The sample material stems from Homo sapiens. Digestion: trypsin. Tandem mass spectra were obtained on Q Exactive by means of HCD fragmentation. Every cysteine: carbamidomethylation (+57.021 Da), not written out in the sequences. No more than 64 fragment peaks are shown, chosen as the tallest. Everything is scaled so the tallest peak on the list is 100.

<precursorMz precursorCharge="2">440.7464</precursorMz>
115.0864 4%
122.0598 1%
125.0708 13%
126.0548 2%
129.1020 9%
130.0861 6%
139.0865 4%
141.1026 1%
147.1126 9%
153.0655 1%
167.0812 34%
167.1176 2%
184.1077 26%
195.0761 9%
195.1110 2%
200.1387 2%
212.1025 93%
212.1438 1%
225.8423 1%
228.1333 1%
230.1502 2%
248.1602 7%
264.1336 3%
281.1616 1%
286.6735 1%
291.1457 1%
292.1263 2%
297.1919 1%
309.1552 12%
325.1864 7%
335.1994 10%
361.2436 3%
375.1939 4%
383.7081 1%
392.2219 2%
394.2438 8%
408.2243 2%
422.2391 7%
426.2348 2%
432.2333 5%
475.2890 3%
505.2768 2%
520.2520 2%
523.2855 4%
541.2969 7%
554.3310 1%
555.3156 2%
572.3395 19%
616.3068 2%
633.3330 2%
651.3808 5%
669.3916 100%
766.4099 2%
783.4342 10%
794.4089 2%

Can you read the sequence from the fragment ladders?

The neutral mass of the precursor (m/z 440.7464, 2+) is 879.478 Da.

y series, read from the C-terminus, beginning at water plus a proton (19.018):
y1 147.1126: +128.0948 = K
y2 248.1602: +101.0476 = T
y3 361.2436: +113.0834 = L/I
y4 475.2890: +114.0454 = N
y5 572.3395: +97.0505 = P
y6 669.3916: +97.0521 = P
y7 783.4342: +114.0426 = N
The whole peptide (MH+) lies 97.05 above the last y ion, matching P

From the N-terminus, the b series, with one proton (1.007) as its origin:
b2 212.1025: +211.0952 = a gap that may be N + P (this step gives no order)
b3 309.1552: +97.0527 = P
b5 520.2520: +211.0968 = a gap that may be N + P (this step gives no order)
b6 633.3330: +113.0810 = L/I
Gap between the last b ion and the whole peptide (MH+, less water): 229.14 = a gap that may be K + T (this step gives no order)

For the matched peptide, PNPPNLTK, the calculated mass is 879.481 Da. The masses do not tell L from I, so that choice is not read from the ladders.

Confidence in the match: 0.99
Peak annotations:
m/z 129.10: y1-H2O
m/z 130.09: y1-NH3
m/z 147.11: y1
m/z 167.12: internal-PP-CO
m/z 184.11: a2
m/z 195.08: b2-NH3
m/z 195.11: internal-PP
m/z 200.14: internal-NL-CO
m/z 212.10: b2
m/z 228.13: internal-NL
m/z 230.15: y2-H2O
m/z 248.16: y2
m/z 281.16: a3
m/z 286.67: y5++
m/z 291.15: b3-H2O
m/z 292.13: b3-NH3
m/z 309.16: b3
m/z 325.19: internal-PNL
m/z 335.20: y6++
m/z 361.24: y3
m/z 383.71: y7-NH3++
m/z 392.22: y7++
m/z 422.24: internal-PPNL
m/z 426.23: internal-PNLT
m/z 432.23: precursor-NH3++
m/z 475.29: y4
m/z 520.25: b5
m/z 523.29: internal-PPNLT
m/z 554.33: y5-H2O
m/z 555.32: y5-NH3
m/z 572.34: y5
m/z 616.31: b6-NH3
m/z 633.33: b6
m/z 651.38: y6-H2O
m/z 669.39: y6
m/z 766.41: y7-NH3
m/z 783.43: y7